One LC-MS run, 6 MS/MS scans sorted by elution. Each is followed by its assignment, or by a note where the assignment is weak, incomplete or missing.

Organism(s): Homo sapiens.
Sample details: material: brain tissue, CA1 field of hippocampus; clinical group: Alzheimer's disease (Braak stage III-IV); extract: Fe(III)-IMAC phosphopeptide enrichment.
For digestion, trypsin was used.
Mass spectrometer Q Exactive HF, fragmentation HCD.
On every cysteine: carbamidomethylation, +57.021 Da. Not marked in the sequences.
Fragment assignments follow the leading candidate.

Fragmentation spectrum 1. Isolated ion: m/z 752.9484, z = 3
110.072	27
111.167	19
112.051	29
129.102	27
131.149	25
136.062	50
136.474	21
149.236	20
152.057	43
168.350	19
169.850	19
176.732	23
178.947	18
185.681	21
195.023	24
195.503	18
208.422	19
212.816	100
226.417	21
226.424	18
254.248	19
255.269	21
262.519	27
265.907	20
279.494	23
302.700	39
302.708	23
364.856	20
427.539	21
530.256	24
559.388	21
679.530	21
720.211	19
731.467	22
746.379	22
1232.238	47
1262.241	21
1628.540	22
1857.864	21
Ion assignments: nothing assigned
Suggested sequence: not identified

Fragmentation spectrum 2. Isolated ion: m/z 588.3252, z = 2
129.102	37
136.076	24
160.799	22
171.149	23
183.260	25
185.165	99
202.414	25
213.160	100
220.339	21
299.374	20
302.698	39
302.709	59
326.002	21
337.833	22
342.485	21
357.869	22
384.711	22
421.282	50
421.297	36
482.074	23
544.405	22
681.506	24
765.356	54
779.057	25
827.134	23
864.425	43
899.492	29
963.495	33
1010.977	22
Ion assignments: 185.165: a2; 213.160: b2; 765.356: y6; 864.425: y7; 899.492: y8-CH4SO; 963.495: y8
Suggested sequence: VLVVDQLSM(ox)R
ID confidence: 75%
Alternatives: other, probability 25%

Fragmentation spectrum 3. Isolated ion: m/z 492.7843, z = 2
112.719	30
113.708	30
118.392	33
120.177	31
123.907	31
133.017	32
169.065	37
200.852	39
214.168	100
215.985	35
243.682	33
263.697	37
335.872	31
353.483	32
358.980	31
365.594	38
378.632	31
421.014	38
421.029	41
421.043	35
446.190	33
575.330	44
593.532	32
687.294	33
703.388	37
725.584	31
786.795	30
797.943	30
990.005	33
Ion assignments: nothing assigned
Suggested sequence: no reliable match

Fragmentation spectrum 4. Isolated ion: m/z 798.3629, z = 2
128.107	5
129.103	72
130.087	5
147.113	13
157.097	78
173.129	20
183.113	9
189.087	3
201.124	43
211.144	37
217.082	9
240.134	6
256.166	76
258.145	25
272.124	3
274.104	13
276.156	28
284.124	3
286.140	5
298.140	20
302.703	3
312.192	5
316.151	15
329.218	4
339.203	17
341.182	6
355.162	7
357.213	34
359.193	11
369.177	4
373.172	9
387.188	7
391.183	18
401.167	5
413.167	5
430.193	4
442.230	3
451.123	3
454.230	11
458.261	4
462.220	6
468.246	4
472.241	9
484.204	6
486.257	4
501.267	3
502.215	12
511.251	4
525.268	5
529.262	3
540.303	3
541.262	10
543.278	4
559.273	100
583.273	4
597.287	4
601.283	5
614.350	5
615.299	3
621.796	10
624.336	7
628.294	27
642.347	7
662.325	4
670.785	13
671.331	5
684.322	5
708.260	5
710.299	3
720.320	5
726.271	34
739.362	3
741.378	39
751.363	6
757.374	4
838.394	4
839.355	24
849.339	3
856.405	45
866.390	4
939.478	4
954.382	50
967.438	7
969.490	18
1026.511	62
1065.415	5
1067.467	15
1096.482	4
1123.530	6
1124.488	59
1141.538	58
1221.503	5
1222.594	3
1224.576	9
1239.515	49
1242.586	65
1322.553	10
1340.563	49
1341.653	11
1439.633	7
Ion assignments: nothing assigned
Suggested sequence: none found

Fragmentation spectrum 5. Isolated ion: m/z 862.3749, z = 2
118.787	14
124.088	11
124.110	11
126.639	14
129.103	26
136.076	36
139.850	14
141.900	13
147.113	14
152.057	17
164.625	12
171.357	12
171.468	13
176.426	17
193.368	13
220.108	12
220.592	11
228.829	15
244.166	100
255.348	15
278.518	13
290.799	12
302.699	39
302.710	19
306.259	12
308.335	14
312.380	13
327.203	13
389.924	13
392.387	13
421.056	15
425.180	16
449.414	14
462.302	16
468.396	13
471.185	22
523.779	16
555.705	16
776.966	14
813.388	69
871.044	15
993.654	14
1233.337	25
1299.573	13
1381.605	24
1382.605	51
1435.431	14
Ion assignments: 129.103: y1-H2O; 147.113: y1; 327.203: y3-H3PO4; 425.180: y3; 813.388: p-H3PO4 2+; 1299.573: b11
Suggested sequence: KCIFMSETQSSPT(ph)K
ID confidence: 35%
Alternatives: other, probability 65%

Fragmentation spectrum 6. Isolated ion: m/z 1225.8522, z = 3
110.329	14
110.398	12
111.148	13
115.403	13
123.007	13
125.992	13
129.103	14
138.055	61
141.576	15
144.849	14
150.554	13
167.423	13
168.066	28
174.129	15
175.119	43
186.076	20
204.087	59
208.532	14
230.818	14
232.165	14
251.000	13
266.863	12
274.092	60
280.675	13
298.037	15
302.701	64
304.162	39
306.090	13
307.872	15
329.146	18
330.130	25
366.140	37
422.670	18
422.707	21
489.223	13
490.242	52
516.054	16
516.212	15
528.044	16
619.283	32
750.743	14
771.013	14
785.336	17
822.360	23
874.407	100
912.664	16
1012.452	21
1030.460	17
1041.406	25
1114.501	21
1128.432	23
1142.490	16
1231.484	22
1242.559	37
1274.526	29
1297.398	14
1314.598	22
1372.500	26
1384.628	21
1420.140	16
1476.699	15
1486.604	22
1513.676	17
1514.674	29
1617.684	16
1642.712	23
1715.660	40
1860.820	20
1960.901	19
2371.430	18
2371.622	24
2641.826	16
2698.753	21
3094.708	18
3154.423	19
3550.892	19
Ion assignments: nothing assigned
Suggested sequence: no peptide assigned